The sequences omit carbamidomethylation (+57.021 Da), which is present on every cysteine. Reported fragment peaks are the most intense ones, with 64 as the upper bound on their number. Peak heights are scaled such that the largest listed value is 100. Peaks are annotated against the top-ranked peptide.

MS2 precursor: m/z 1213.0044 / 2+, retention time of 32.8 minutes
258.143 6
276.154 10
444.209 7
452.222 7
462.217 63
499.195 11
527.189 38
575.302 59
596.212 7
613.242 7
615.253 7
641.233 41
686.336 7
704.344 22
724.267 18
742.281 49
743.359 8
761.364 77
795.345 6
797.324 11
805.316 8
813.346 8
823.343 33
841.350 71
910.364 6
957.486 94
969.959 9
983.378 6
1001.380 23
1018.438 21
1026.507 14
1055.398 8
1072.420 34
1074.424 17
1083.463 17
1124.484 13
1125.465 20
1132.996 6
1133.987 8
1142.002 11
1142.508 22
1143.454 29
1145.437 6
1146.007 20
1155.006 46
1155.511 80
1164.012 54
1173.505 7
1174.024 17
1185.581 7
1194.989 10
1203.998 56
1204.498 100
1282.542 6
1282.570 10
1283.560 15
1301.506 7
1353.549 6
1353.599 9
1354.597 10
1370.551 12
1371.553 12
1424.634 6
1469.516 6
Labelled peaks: 276.154: y2, 462.217: y4, 575.302: y5, 704.344: y6, 761.364: y7, 957.486: y9, 1124.484: y10, 1282.542: y12, 1353.599: y13, 1424.634: y14, 1018.438: y19^2, 527.189: b4, 641.233: b5, 742.281: b6, 841.350: b7, 1001.380: b8, 1072.420: b9, 1143.454: b10, 1301.506: b12, 258.143: y2-H2O, 444.209: y4-H2O, 686.336: y6-H2O, 743.359: y7-H2O, 1026.507: y10-H3PO4, 724.267: b6-H2O, 823.343: b7-H2O, 983.378: b8-H2O, 1055.398: b9-NH3, 1370.551: b13-H3PO4, 499.195: a4, 613.242: a5, 1164.012: prec-H3PO4^2, 1203.998: prec-H2O^2, 1204.498: prec-NH3^2, 452.222: int. HNTV, 1354.597: y13 iso1, 1371.553: b13-H3PO4 iso1
First choice: EMEHNTVCAAGTS(+79.97)PVGEIGEEK
Confidence in the match: 99%
Elemental formula: C95H154N27O41PS2
Explained intensity: 73%
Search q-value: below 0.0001
Residues the ladder does not order: E1-E3, G11-T12, P14-V15, G19-E20, E21-K22

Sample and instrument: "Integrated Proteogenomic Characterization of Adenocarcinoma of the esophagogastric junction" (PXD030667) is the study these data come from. This sample is of Homo sapiens origin. Proteolytic enzyme: trypsin. Tandem mass spectra were obtained on autoflex.